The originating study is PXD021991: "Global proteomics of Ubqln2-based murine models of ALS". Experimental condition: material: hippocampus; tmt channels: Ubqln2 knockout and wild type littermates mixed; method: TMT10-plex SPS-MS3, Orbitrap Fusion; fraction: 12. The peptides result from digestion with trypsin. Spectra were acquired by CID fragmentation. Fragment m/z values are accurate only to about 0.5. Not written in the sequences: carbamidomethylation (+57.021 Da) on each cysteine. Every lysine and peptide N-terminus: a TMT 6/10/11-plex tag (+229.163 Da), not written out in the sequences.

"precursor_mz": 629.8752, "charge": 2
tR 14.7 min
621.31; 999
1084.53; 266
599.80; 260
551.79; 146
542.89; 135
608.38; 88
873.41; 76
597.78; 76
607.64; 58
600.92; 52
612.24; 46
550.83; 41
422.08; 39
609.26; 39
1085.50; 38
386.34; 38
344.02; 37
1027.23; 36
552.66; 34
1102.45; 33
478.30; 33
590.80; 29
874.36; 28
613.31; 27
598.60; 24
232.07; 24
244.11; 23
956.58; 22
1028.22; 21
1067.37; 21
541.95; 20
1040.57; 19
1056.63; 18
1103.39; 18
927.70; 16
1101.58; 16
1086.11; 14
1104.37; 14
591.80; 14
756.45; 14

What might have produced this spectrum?
RVTQQLER (prob. 0.85); else something else (prob. 0.15)

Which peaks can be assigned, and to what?
386.34 (b1), 542.89 (b7^2), 873.41 (y7), 874.36 (y7 13C), 1084.53 (b7), 1085.50 (b7 13C)

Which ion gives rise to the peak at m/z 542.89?
m/z 542.89 is labelled b7^2, which refers to the first 7 residues (RVTQQLE), charge 2+.

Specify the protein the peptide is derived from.
Charged multivesicular body protein 6 (Chmp6, P0C0A3, Mus musculus), residues 36 to 43.

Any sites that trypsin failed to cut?
1, after R1.